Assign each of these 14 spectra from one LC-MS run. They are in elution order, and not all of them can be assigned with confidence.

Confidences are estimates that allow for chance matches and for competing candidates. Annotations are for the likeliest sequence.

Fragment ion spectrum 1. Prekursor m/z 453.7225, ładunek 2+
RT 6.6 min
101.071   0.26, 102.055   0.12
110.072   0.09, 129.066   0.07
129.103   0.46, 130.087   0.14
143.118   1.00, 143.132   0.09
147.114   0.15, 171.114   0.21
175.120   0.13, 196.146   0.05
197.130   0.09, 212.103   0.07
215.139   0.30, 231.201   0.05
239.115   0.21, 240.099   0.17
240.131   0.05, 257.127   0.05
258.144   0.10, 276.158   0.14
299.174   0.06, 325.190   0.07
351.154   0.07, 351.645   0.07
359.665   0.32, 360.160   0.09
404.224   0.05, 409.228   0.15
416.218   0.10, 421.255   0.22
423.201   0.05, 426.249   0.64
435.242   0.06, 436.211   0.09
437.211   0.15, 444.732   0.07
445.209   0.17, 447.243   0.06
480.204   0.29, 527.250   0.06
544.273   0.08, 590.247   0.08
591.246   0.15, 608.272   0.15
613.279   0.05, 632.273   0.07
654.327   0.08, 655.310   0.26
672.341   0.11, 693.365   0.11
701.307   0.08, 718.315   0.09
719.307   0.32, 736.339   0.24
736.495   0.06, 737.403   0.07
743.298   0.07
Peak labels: imm Q (101.071), imm E (102.055), y1-H2O (129.103), y1-NH3 (130.087), a2 (143.118), y1 (147.114), b2 (171.114), internal-QQ (257.127), y2-H2O (258.144), y2 (276.158), b3 (299.174), y6-H2O++ (359.665), y6-NH3++ (360.160), b4-H2O (409.228), y4-CH4SO (416.218), precursor-NH3++ (445.209), y5-NH3 (591.246), y5 (608.272), b6-H2O (613.279), y6-CH4SO (672.341), y6-NH3 (719.307), y6 (736.339)
Candidate sequences:
  GIQQGM[Oxidation]EK [0.99]
Formula: C36H63N11O14S
Calculated monoisotopic mass: 905.4277 Da
Precursor error: +3.1 ppm
Intensity explained: 51%

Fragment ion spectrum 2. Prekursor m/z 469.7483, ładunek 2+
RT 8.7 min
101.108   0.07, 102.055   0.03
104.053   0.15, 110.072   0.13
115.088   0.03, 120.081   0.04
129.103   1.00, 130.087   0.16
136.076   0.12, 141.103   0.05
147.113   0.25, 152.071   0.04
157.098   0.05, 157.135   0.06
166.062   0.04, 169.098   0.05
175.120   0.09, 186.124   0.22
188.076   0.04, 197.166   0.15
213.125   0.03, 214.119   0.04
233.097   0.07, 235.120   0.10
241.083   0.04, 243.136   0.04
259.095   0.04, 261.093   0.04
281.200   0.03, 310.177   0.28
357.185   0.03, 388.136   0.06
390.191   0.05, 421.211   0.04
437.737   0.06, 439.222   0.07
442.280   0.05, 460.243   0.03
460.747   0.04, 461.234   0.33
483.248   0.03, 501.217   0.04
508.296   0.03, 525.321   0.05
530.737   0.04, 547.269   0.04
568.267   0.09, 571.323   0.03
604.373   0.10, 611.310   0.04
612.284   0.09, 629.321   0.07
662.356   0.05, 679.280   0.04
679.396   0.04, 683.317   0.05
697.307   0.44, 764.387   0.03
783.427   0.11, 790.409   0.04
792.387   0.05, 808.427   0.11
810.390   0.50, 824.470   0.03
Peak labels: a1 (101.108), imm E (102.055), y1-H2O (129.103), y1-NH3 (130.087), imm Y (136.076), y1 (147.113), internal-EE-H2O (241.083), internal-LE (243.136), internal-EE (259.095), y2 (310.177), internal-EEE (388.136), y3-H2O (421.211), y3 (439.222), precursor-H2O++ (460.747), precursor-NH3++ (461.234), b4-NH3 (483.248), y4 (568.267), b5-H2O (611.310), b5-NH3 (612.284), b5 (629.321), y5 (697.307), a6 (764.387), b6 (792.387), y6 (810.390)
Candidate sequences:
  KLEEEYK [0.70]
  KIEEEYK [0.25]
These differ only by I and L, which have the same mass.

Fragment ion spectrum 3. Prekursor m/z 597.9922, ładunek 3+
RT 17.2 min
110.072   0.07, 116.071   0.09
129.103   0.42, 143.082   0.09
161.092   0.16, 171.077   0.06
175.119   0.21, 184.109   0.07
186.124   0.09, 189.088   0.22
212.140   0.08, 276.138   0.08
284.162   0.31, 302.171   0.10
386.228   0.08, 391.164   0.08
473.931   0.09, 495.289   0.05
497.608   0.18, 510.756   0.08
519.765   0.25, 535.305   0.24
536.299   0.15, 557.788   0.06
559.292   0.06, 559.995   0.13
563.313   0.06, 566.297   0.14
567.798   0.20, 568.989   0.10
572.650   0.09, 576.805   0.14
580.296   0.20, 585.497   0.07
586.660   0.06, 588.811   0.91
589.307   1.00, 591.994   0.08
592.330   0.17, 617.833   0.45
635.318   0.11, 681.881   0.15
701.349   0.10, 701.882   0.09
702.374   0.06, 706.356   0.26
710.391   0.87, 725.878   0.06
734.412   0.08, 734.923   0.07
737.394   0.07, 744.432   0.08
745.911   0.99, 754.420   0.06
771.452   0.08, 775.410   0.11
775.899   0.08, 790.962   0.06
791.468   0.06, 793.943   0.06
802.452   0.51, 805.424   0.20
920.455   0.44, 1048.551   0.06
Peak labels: a2 (161.092), b2-H2O (171.077), y1 (175.119), internal-GK (186.124), b2 (189.088), b3-H2O (284.162), b3 (302.171), y6++ (386.228), y13+++ (497.608), y14+++ (535.305), y9++ (536.299), y15+++ (568.989), precursor-H2O+++ (591.994), y10++ (617.833), y11++ (681.881), y12-NH3++ (701.882), y12++ (710.391), y13-NH3++ (737.394), y13++ (745.911), y6-NH3 (754.420), y6 (771.452), y14-NH3++ (793.943), y14++ (802.452)
Candidate sequences:
  STLAGKYNVSPETIRR [0.90]
Formula: C77H130N24O25
Calculated monoisotopic mass: 1790.9639 Da
Precursor error: -5.1 ppm
Intensity explained: 44%

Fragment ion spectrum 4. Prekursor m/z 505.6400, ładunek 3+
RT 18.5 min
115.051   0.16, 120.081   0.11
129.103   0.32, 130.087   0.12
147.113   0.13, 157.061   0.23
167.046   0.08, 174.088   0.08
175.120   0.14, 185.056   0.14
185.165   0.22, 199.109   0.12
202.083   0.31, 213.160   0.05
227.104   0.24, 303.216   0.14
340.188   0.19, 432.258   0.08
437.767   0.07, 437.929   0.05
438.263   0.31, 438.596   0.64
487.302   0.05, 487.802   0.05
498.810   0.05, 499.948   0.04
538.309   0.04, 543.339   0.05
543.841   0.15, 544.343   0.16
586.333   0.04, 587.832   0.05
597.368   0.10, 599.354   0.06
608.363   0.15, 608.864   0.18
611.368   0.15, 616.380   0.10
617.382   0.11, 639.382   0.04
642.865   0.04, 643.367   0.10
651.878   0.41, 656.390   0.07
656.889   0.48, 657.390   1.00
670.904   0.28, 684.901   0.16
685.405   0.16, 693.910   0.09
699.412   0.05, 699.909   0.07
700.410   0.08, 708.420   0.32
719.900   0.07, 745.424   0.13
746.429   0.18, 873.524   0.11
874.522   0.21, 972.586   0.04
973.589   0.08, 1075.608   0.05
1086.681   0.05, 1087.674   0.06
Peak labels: imm F (120.081), y1-H2O (129.103), y1-NH3 (130.087), y1 (147.113), a2 (185.165), b2 (213.160), b9++ (498.810), y10++ (538.309), b12++ (611.368), y12-NH3++ (643.367), y12++ (651.878), b13++ (684.901), b13++ isotope (685.405), y13-NH3++ (699.909), y13-NH3++ isotope (700.410), y13++ (708.420), y10 (1075.608)
Candidate sequences:
  VIARPFVGRPGAFK [0.90]
Formula: C72H115N21O15
Calculated monoisotopic mass: 1513.8882 Da
Precursor error: +6.6 ppm
Intensity explained: 26%

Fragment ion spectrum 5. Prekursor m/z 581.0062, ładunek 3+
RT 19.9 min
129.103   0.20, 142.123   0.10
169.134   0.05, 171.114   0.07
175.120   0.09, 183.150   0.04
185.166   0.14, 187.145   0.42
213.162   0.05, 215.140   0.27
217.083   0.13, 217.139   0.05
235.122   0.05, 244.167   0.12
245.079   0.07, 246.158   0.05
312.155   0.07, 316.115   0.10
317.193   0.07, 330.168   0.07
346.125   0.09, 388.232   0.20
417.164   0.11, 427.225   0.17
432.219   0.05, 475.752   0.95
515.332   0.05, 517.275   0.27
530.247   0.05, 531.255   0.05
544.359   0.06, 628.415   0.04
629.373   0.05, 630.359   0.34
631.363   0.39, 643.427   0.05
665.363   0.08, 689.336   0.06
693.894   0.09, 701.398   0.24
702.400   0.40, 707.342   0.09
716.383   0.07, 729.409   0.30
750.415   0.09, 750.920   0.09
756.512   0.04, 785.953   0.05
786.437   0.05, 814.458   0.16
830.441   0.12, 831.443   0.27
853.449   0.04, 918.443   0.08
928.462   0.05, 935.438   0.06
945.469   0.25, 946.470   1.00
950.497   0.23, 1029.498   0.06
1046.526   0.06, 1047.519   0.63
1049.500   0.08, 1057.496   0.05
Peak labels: y1-H2O (129.103), b2 (171.114), y5 (544.359), y12++ (629.373), y6 (643.427), y13++ (693.894), y14++ (729.409), y7 (756.512), y15++ (785.953), y16++ (814.458)
Candidate sequences:
  LGIAEDNSGKLVAAVRK [0.90]
Formula: C75H133N23O24
Calculated monoisotopic mass: 1739.9894 Da
Precursor error: +4.2 ppm
Intensity explained: 11%
Looks chimeric with: ITDEALEAAAR (2+), giving y1 (175.120), b2 (215.140), y2 (246.158), y3 (317.193), b3 (330.168), y4 (388.232), y5 (517.275), b5 (530.247), y6 (630.359), y7 (701.398), y8 (830.441), y9 (945.469)

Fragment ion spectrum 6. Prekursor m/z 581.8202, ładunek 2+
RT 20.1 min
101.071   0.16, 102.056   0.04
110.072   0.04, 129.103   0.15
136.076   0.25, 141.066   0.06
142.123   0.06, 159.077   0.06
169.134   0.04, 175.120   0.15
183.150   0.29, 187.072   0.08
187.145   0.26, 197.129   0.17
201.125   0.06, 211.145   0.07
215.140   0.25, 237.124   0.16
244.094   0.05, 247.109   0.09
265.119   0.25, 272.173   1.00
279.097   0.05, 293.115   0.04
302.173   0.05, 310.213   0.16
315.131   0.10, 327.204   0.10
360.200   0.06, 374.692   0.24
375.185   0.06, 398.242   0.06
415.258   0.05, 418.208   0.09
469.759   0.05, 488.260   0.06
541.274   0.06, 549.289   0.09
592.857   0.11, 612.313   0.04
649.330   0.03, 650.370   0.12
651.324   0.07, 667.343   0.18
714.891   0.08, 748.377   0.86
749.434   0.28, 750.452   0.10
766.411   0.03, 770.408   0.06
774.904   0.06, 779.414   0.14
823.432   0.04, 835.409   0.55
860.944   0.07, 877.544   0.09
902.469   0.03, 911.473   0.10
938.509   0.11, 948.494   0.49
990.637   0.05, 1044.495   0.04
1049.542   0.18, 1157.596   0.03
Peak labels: imm Q (101.071), imm Y (136.076), y1 (175.120), a2 (187.145), b2-H2O (197.129), internal-LS (201.125), b2 (215.140), internal-TLS (302.173), b3-H2O (310.213), y3 (360.200), y6++ (374.692), b4 (415.258), y7++ (418.208), y4 (488.260), y5 (651.324), y6 (748.377), y7 (835.409), y8 (948.494), y9 (1049.542)
Candidate sequences:
  ITLSPYQGQR [0.90]
Formula: C51H83N15O16
Calculated monoisotopic mass: 1161.6142 Da
Precursor error: +10.0 ppm
Intensity explained: 46%

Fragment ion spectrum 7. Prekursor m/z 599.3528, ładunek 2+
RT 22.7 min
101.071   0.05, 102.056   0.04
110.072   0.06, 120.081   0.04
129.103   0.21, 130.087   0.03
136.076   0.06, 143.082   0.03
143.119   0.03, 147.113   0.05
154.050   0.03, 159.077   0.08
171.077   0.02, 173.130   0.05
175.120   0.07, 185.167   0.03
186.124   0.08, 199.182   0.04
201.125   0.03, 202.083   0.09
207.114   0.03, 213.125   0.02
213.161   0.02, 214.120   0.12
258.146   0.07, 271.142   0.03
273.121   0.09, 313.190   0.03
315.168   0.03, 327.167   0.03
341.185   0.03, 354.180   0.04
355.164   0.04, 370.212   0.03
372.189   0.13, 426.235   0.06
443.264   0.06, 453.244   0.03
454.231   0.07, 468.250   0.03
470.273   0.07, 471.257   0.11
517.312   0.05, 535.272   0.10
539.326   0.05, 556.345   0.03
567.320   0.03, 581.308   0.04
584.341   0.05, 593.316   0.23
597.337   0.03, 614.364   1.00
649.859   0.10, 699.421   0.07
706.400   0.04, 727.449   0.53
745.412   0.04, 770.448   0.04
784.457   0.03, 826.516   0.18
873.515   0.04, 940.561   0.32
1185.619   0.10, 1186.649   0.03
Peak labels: b2 (159.077), internal-TV-CO (173.130), y1 (175.120), internal-VL-CO (185.167), internal-VN-CO (186.124), internal-TV (201.125), internal-VL (213.161), internal-VN (214.120), b3 (258.146), internal-GVN (271.142), internal-VNV (313.190), b4-H2O (354.180), b4-NH3 (355.164), internal-GVNV (370.212), b4 (372.189), a5 (443.264), b5-H2O (453.244), b5-NH3 (454.231), b5 (471.257), y5 (517.312), a6 (556.345), b6-NH3 (567.320), b6 (584.341), y6-NH3 (597.337), y6 (614.364), y7 (727.449), y8 (826.516), y9 (940.561)
Candidate sequences:
  TGVNVLPATVAR [0.99]
Formula: C52H92N16O16
Calculated monoisotopic mass: 1196.6877 Da
Precursor error: +2.8 ppm
Intensity explained: 62%

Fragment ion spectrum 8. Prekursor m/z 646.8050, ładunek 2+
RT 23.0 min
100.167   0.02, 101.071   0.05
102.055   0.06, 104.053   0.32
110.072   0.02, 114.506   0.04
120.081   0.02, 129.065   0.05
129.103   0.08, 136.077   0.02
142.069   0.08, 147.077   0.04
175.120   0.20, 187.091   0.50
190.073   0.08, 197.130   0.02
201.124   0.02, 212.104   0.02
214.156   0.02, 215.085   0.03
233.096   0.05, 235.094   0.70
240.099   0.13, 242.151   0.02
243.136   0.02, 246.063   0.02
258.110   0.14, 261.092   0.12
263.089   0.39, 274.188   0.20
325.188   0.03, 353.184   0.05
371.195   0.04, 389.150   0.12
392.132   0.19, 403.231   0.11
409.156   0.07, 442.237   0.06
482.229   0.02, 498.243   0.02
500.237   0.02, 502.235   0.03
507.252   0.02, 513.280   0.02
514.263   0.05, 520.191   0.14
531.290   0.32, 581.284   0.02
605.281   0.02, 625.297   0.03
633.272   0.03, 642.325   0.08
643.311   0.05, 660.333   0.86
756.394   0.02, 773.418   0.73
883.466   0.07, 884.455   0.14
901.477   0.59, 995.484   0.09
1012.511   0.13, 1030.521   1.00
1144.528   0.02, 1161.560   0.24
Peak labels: imm Q (101.071), imm E (102.055), imm M (104.053), y1 (175.120), internal-QI-CO (214.156), internal-ME-CO (233.096), a2 (235.094), internal-EQ-H2O (240.099), internal-QI (242.151), internal-IE (243.136), internal-EQ (258.110), internal-ME (261.092), b2 (263.089), y2 (274.188), internal-EQI-H2O (353.184), internal-EQI (371.195), internal-MEQ (389.150), b3 (392.132), y3 (403.231), y7-H2O++ (442.237), internal-EQIE (500.237), internal-MEQI (502.235), y8-NH3++ (507.252), y4-H2O (513.280), y4-NH3 (514.263), b4 (520.191), y4 (531.290), y9++ (581.284), a5 (605.281), b5 (633.272), y5-H2O (642.325), y5-NH3 (643.311), y5 (660.333), y6-NH3 (756.394), y6 (773.418), y7-H2O (883.466), y7-NH3 (884.455), y7 (901.477), y8-H2O (1012.511), y8 (1030.521), y9-NH3 (1144.528), y9 (1161.560)
Candidate sequences:
  MMEQIEQEVR [0.99]
Formula: C52H89N15O19S2
Calculated monoisotopic mass: 1291.5901 Da
Precursor error: +4.2 ppm
Intensity explained: 85%

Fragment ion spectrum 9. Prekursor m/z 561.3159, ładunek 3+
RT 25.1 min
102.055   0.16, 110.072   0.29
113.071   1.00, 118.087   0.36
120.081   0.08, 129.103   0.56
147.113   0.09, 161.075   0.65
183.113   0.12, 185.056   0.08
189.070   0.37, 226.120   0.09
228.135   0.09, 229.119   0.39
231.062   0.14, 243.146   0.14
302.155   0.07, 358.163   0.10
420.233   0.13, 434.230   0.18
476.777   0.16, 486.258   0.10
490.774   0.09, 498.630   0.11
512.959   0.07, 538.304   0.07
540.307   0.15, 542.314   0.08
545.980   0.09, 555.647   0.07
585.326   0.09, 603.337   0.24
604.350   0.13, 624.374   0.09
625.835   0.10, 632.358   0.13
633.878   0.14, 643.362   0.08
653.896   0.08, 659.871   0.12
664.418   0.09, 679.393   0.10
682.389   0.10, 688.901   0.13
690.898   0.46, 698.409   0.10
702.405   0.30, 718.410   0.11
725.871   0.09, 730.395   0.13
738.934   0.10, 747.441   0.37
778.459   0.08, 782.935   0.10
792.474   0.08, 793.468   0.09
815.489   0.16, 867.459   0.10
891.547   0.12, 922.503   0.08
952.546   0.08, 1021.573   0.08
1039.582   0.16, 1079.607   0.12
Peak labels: imm E (102.055), imm H (110.072), y1 (118.087), a2 (161.075), b2 (189.070), internal-IN (228.135), y2-H2O (229.119), internal-NK (243.146), b3 (302.155), y3-H2O (358.163), b8++ (434.230), y8++ (476.777), internal-KVEE (486.258), b9++ (490.774), y13+++ (498.630), b10++ (540.307), precursor-NH3+++ (555.647), y5-H2O (585.326), y5 (603.337), b11++ (604.350), y11++ (633.878), b6 (643.362), y12-NH3++ (682.389), y12++ (690.898), y6 (702.405), b13++ (718.410), b7 (730.395), y13-NH3++ (738.934), y13++ (747.441), b14++ (782.935), y7 (815.489), b8 (867.459), y8 (952.546), y9-H2O (1021.573), y9 (1039.582), b10 (1079.607)
Candidate sequences:
  GMINKVSHLVKVEEV [0.99]
Formula: C74H128N20O22S
Calculated monoisotopic mass: 1680.9233 Da
Precursor error: +1.5 ppm
Intensity explained: 61%

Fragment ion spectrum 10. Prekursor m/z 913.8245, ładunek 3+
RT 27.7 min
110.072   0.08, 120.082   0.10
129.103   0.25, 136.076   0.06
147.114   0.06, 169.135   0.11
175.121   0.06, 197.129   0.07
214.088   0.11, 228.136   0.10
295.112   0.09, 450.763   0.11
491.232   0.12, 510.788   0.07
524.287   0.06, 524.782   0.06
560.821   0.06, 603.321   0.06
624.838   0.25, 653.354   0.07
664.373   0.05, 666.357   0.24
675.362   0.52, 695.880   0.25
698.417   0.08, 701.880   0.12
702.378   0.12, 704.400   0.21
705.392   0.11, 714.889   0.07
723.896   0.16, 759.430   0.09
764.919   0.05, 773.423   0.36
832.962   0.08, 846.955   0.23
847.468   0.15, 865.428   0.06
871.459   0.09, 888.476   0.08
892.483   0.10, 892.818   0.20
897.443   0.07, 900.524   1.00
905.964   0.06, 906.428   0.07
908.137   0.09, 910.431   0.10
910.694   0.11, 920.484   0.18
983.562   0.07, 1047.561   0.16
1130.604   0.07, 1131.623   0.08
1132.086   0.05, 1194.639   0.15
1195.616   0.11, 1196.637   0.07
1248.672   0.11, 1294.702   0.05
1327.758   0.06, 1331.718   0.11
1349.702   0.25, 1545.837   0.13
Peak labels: imm H (110.072), imm F (120.082), y1-H2O (129.103), y1 (147.114), internal-PV-CO (169.135), internal-PV (197.129), b3 (228.136), internal-FM[Oxidation] (295.112), y9++ (450.763), internal-PVFM[Oxidation] (491.232), b10++ (510.788), y10++ (524.287), b12++ (624.838), b13-H2O++ (666.357), b13++ (675.362), y13++ (695.880), y7 (704.400), b14-H2O++ (714.889), b14++ (723.896), b15-NH3++ (764.919), b15++ (773.423), b16++ (846.955), y9 (900.524), precursor-NH3+++ (908.137), b17++ (920.484), y10-CH4SO (983.562), y10 (1047.561), y21++ (1131.623), y11 (1194.639), b12 (1248.672), b13-H2O (1331.718), b13 (1349.702), b15 (1545.837)
Candidate sequences:
  AGVLHTLRGDVETPVFM[Oxidation]PVGTQATVK [0.90]
Formula: C121H199N33O37S
Calculated monoisotopic mass: 2738.4425 Da
Precursor error: +3.3 ppm
Intensity explained: 69%

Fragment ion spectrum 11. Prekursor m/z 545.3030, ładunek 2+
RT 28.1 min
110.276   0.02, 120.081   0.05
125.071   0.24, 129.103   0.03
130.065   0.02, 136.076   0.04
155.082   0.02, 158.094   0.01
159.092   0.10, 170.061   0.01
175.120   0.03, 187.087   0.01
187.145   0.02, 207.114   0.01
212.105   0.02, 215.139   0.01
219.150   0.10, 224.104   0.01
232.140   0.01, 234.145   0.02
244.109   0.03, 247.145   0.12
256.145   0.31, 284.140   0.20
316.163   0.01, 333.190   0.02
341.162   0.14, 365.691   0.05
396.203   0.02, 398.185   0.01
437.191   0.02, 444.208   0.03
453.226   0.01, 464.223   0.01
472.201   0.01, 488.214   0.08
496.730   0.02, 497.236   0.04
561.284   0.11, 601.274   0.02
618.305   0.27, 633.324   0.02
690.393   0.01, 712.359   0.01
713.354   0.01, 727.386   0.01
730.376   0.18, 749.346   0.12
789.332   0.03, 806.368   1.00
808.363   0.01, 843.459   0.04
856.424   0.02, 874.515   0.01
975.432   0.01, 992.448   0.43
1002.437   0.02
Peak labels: imm F (120.081), y1-H2O (129.103), a2 (219.150), y2 (234.145), b2 (247.145), y7++ (365.691), y6 (633.324), y7-H2O (712.359), y7-NH3 (713.354), y7 (730.376), y8 (843.459)
Candidate sequences:
  VFLPGLNDSK [0.90]
Formula: C50H80N12O15
Calculated monoisotopic mass: 1088.5866 Da
Precursor error: +4.4 ppm
Intensity explained: 15%

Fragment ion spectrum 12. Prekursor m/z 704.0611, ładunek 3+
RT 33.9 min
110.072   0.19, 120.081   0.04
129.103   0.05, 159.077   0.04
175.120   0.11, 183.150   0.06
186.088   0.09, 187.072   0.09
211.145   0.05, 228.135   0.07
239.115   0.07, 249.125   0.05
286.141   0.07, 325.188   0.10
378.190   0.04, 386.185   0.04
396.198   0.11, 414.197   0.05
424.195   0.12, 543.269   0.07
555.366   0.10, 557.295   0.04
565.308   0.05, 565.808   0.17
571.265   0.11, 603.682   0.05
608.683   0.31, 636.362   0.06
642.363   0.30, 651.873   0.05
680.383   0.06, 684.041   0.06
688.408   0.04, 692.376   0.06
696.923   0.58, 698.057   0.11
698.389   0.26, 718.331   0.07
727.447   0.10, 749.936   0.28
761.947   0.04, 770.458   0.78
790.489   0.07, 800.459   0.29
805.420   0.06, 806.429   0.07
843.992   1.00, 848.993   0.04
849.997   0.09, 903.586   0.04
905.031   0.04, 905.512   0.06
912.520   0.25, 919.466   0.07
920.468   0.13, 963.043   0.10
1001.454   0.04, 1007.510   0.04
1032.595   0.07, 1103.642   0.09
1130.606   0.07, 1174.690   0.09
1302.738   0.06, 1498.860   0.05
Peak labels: imm H (110.072), imm F (120.081), y1 (175.120), internal-PL-CO (183.150), b2 (186.088), internal-PL (211.145), internal-TH (239.115), internal-THF (386.185), a4 (396.198), b4 (424.195), a5 (543.269), y9++ (555.366), b5 (571.265), y15+++ (608.683), y16+++ (642.363), y17+++ (680.383), y12-NH3++ (688.408), y12++ (696.923), precursor-H2O+++ (698.057), precursor-NH3+++ (698.389), b6 (718.331), y6 (727.447), y13-NH3++ (761.947), y13++ (770.458), y14++ (843.992), y15++ (912.520), y16++ (963.043), b9 (1001.454)
Candidate sequences:
  ANTHFFPGEILRPLTQIR [0.90]
Formula: C97H152N28O25
Calculated monoisotopic mass: 2109.1483 Da
Precursor error: +6.2 ppm
Intensity explained: 65%
Looks chimeric with: DAVQVTPVQAAEISSVLTKR (3+), giving b2 (187.072), b3 (286.141), y10 (1103.642), y11 (1174.690), y12 (1302.738), y14 (1498.860)

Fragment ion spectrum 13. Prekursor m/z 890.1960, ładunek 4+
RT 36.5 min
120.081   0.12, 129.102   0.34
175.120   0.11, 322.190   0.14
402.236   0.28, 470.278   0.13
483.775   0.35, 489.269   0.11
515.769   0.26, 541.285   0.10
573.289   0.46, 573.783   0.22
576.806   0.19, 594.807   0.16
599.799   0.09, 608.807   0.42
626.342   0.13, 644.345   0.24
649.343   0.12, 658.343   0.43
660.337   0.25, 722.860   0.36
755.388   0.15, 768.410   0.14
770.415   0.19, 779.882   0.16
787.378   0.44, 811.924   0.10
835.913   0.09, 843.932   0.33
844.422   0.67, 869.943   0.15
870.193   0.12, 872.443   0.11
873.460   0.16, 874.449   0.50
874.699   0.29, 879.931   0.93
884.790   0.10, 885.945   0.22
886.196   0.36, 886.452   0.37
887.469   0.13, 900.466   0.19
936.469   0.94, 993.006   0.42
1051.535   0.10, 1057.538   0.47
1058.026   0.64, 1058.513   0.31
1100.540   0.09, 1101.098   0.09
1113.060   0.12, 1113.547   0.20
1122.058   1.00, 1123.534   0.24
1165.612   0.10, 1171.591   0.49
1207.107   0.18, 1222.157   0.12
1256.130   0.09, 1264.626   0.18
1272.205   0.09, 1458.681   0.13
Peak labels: y1-H2O (129.102), y4 (402.236), b4 (470.278), y5 (489.269), b9++ (515.769), b10++ (573.289), b11-H2O++ (599.799), b11++ (608.807), b12-H2O++ (649.343), b12++ (658.343), y7 (660.337), b13++ (722.860), b7 (770.415), y15++ (779.882), b14++ (787.378), b15++ (843.932), y16++ (844.422), y9 (873.460), y17++ (879.931), precursor-NH3++++ (885.945), precursor-NH3++++ isotope (886.196), precursor-NH3++++ 2nd isotope (886.452), b16++ (900.466), y18++ (936.469), y19++ (993.006), y20++ (1057.538), y11 (1058.513), y21-H2O++ (1113.060), y21-NH3++ (1113.547), y21++ (1122.058), y22++ (1171.591), y23++ (1207.107), y24-NH3++ (1256.130), y24++ (1264.626)
Candidate sequences:
  IREAKGDLM[Oxidation]DAVEEILAETNRENANVGNSPSAK [0.90]
Formula: C146H245N45O56S
Calculated monoisotopic mass: 3556.7428 Da
Precursor error: +3.4 ppm
Intensity explained: 69%

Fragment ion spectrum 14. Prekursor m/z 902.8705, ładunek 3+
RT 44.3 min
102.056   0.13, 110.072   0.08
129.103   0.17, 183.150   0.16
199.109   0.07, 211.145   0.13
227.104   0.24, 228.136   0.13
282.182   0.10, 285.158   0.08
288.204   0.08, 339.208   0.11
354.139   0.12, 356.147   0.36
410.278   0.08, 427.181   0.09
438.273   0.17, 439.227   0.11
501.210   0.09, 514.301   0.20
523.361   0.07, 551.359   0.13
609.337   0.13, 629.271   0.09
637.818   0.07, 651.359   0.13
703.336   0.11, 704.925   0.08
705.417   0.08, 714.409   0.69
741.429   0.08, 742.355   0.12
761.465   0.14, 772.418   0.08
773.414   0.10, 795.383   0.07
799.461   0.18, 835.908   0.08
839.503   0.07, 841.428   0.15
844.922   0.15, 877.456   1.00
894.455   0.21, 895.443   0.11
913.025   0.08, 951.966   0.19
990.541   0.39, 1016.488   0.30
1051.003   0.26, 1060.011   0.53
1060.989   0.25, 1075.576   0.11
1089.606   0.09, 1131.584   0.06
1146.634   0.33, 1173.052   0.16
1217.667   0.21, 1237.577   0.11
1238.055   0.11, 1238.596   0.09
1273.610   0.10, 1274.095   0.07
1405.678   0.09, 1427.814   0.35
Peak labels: imm E (102.056), y1-H2O (129.103), b12++ (704.925), y14-NH3++ (705.417), b13++ (761.465), b15++ (839.503)
Candidate sequences:
  RVVQAEIENLKKLGVEIVTNAVVGK [0.60]

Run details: The biological source of the sample is Desulfofundulus sp. TPOSR. Sample conditions: strain: TPOSR (DSM 110707); genome: GCF_011393055.1; material: cells; treatment: lactate (20 mM) as electron donor; time: mid-exponential phase. Digestion of the proteins employed trypsin. Peptides were fragmented with HCD and the spectra were recorded on Orbitrap Exploris 480.